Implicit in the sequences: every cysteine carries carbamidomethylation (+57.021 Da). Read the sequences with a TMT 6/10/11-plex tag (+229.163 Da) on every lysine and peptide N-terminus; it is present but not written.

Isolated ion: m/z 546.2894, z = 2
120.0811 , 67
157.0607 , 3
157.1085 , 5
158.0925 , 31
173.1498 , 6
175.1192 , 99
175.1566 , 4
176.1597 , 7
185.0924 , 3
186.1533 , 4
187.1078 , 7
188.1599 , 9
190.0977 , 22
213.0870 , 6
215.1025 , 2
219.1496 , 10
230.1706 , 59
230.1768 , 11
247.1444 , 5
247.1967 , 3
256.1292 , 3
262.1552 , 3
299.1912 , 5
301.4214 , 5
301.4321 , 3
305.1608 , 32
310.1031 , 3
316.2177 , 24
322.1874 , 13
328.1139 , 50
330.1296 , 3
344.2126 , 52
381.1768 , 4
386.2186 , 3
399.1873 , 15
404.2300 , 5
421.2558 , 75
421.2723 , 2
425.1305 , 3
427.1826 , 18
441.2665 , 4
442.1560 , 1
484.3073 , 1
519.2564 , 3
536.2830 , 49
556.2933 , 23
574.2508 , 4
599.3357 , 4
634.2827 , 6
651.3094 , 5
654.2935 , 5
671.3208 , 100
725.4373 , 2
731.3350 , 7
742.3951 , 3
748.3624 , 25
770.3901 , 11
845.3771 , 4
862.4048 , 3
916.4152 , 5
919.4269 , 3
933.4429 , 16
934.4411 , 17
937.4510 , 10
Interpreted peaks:
| m/z | ion |
|---|---|
| 120.0811 | immonium F |
| 157.1085 | y1-H2O |
| 158.0925 | y1-NH3 |
| 175.1192 | y1 |
| 185.0924 | internal PD-CO |
| 187.1078 | internal DV-CO |
| 213.0870 | internal PD |
| 215.1025 | internal DV |
| 219.1496 | internal VF-CO |
| 230.1706 | tag ion |
| 247.1444 | internal VF |
| 305.1608 | y2-NH3 |
| 316.2177 | a1 |
| 322.1874 | y2 |
| 328.1139 | internal PDD |
| 330.1296 | internal DDV |
| 344.2126 | b1 |
| 404.2300 | y3-NH3 |
| 421.2558 | y3 |
| 427.1826 | internal PDDV |
| 441.2665 | b2 |
| 519.2564 | y4-NH3 |
| 536.2830 | y4 |
| 556.2933 | b3 |
| 574.2508 | internal PDDVF |
| 634.2827 | y5-NH3 |
| 651.3094 | y5 |
| 654.2935 | b4-NH3 |
| 671.3208 | b4 |
| 731.3350 | y6-NH3 |
| 742.3951 | a5 |
| 748.3624 | y6 |
| 770.3901 | b5 |
Proposed sequence: NPDDVFR
Conf.: 99%
Modified residues: only the fixed ones
Theoretical neutral mass: 1090.5610 Da
Precursor mass error: +3.0 ppm
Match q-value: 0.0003
From protein: DnaJ homolog subfamily B member 6 (Dnajb6, O54946)
Residues: 96-102
Measured neutral mass: 1090.564 Da

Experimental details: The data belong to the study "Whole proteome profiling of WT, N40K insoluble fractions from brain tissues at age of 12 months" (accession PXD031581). The biological source of the sample is Mus musculus. Experimental condition: run type: fraction series; material: hippocampus; time: 12 months of age; extract: RIPA-insoluble fraction (8 M urea, 2% SDS); tmt mix: wild type and N40K transgenic; fraction: 34. Protein cleavage by trypsin. Acquisition details: instrument Q Exactive HF, fragmentation HCD.